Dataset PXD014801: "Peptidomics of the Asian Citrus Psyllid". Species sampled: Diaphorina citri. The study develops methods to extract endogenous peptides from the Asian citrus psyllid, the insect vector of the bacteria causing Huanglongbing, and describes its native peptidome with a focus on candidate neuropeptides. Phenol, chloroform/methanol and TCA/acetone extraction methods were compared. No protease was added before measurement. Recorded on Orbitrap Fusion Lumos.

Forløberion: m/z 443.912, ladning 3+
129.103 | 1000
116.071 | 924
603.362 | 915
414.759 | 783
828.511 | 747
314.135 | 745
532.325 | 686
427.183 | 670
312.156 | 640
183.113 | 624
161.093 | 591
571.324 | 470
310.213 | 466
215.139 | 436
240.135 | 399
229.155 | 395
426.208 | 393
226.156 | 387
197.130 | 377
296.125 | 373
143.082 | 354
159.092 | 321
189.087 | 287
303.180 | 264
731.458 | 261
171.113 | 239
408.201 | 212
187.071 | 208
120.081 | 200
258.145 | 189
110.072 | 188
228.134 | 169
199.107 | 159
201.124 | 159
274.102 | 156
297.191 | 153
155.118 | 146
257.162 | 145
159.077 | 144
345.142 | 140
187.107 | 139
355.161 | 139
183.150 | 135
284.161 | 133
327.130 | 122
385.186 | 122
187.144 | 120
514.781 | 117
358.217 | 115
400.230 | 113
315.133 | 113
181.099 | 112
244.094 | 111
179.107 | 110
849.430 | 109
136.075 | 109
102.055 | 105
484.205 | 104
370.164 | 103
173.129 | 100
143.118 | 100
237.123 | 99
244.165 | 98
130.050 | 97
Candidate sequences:
* STPTDPKAPFRL, 0.90
Elemental formula: C60H96N16O18; Matched intensity: 35%; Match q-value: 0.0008; Protein match: Pre-mRNA-splicing factor cwc22-like isoform X1 (LOC103509848, A0A3Q0IYW3); Residues: 249-260; Taxon: Diaphorina citri; Measured neutral mass: 1328.714 Da; Residues whose order the peaks leave open: S1-T2, P3-D5, P9-L12
Explained peaks:
- Imm-F, 120.081
- a2, 161.093
- b2, 189.087
- a3, 258.145
- int. PTD-18, 296.125
- int. PKA, 297.191
- int. PTD, 314.135
- y7^2, 414.759
- b5-18, 484.205
- y4, 532.325
- y10^2, 571.324
- y5, 603.362
- y6, 731.458
- y7, 828.511